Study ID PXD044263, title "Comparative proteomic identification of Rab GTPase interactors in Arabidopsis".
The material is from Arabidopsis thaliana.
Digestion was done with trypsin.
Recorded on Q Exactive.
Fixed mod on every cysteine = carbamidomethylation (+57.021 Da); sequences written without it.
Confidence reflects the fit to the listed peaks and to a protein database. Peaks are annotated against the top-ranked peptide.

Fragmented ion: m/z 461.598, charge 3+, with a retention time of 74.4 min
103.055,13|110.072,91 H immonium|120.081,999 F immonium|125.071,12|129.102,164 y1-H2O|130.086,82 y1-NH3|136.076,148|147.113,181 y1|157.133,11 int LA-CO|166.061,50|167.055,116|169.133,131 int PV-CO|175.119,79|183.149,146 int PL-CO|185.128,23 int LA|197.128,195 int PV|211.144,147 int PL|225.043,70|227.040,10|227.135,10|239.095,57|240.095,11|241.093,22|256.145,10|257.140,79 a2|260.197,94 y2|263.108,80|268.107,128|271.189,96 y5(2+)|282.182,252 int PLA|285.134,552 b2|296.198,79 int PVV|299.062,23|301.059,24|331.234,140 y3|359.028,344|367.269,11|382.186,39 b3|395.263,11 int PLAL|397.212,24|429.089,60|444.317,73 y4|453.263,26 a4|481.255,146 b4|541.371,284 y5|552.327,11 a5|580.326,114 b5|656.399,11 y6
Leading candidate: FHPVVFDPLALK
Estimated probability: 99%
Modifications: none | Formula: C69H103N15O15 | Monoisotopic mass: 1381.7758 Da | Intensity explained: 76% | Bond coverage: 10 of 11 | Observed mass: 1381.772 Da